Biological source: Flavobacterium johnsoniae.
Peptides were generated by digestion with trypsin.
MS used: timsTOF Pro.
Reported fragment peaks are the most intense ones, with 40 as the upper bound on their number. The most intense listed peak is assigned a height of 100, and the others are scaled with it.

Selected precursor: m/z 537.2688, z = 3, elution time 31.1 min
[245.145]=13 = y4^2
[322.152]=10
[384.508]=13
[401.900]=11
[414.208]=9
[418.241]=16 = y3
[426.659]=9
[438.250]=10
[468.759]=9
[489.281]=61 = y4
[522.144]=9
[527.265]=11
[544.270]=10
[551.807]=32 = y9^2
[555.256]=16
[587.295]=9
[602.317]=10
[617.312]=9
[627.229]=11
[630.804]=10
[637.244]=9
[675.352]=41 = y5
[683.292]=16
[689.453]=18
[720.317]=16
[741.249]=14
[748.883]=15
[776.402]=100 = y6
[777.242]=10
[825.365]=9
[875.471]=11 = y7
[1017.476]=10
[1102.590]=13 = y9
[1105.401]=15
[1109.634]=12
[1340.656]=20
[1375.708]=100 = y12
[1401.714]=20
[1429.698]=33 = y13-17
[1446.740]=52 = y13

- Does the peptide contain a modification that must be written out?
  No reportable modification.

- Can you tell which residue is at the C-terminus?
  Arginine, i.e. R.

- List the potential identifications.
  YASGENLVTWADKR
Conf.: very strong
Alternatives: -

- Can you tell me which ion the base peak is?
  That's y6 at m/z 776.402, in other words the last 6 residues (TWADKR), charge 1+.

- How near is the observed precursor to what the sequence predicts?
  Taking 537.2705 as the calculated m/z, the error equals -3.1 ppm.

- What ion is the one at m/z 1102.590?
  At m/z 1102.590 the ion is y9, which denotes the last 9 residues (NLVTWADKR), charge 1+.

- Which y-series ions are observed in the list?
  y3, y4, y5, y6, y7, y9, y12 and y13.